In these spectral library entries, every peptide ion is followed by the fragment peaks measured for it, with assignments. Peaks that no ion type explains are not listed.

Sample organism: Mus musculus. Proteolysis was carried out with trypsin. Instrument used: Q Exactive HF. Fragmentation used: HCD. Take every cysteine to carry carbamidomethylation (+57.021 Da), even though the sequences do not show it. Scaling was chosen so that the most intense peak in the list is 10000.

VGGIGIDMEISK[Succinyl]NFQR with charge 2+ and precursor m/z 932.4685
101.071, 1008 imm. Q; 104.053, 887 imm. M; 120.081, 4561 imm. F; 129.102, 3804 a2; 143.118, 7803 internal GI-CO;
157.097, 2544 b2; 171.112, 3049 internal GI; 175.119, 6118 y1; 201.123, 1342 internal IS; 214.118, 9189 b3;
228.134, 3184 internal GGI; 247.075, 878 internal DM; 285.155, 5845 internal GGIG; 286.137, 3188 internal GID; 299.207, 10000 a4;
303.177, 2227 y2; 327.203, 1669 b4; 356.229, 5542 a5; 376.116, 1092 internal DME; 384.225, 3413 b5;
450.245, 2620 y3; 564.287, 4067 y4; 792.393, 2223 y5; 879.430, 6880 y6; 992.514, 3889 y7;
1121.556, 3403 y8; 1252.594, 2939 y9; 1367.623, 5889 y10; 1537.730, 2849 y12
ID confidence: 0.90